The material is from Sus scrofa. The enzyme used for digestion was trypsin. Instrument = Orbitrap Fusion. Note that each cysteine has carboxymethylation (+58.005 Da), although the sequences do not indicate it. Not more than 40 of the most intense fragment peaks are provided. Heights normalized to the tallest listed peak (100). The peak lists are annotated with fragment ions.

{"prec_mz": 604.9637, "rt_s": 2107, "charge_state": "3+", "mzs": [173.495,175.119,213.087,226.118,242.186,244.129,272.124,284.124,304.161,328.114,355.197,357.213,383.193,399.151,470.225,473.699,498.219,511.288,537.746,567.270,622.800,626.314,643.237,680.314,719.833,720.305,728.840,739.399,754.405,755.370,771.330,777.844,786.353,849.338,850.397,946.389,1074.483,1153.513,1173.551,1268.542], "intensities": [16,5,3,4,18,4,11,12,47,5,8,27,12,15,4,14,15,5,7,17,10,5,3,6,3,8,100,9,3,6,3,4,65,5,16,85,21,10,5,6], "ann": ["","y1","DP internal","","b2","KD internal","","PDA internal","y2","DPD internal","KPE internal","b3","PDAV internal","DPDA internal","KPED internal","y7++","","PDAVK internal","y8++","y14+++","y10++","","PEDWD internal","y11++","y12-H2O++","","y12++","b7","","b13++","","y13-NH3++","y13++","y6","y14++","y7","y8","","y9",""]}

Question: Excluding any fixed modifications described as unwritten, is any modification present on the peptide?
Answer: None to report.

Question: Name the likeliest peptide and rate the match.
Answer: IKDPDAVKPEDWDER, 99%